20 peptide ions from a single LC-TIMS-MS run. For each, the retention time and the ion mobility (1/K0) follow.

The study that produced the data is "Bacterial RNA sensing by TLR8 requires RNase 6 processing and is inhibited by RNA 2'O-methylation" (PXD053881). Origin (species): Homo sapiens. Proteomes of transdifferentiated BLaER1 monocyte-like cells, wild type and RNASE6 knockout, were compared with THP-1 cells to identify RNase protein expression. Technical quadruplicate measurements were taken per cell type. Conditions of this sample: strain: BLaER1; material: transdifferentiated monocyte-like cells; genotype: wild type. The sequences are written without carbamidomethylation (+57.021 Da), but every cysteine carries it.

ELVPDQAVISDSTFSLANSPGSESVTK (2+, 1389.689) RT 78.5 min; 1/K0 = 1.429
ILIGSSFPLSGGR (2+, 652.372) RT 68.8 min; 1/K0 = 0.947
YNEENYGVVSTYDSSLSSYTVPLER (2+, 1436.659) RT 78.5 min; 1/K0 = 1.369
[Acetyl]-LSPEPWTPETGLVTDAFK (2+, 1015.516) RT 86.5 min; 1/K0 = 1.197
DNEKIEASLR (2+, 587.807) RT 16.6 min; 1/K0 = 0.894
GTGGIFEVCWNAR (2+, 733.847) RT 70.1 min; 1/K0 = 0.991
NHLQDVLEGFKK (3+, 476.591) RT 48.5 min; 1/K0 = 0.768
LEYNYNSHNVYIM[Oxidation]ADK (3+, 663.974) RT 40.1 min; 1/K0 = 0.852
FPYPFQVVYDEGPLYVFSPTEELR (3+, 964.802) RT 94.3 min; 1/K0 = 1.013
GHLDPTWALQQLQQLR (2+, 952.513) RT 83.6 min; 1/K0 = 1.122
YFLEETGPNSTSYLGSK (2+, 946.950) RT 61.0 min; 1/K0 = 1.118
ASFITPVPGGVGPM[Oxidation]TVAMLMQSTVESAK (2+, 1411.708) RT 92.4 min; 1/K0 = 1.471
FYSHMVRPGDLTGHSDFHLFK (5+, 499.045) RT 60.9 min; 1/K0 = 0.832
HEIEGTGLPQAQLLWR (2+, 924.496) RT 67.9 min; 1/K0 = 1.127
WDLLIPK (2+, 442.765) RT 69.7 min; 1/K0 = 0.792
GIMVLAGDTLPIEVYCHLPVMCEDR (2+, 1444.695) RT 88.7 min; 1/K0 = 1.456
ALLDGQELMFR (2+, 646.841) RT 73.2 min; 1/K0 = 0.953
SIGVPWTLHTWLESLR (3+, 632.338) RT 88.1 min; 1/K0 = 0.856
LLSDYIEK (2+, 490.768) RT 42.2 min; 1/K0 = 0.847
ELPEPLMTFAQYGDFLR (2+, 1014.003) RT 92.4 min; 1/K0 = 1.190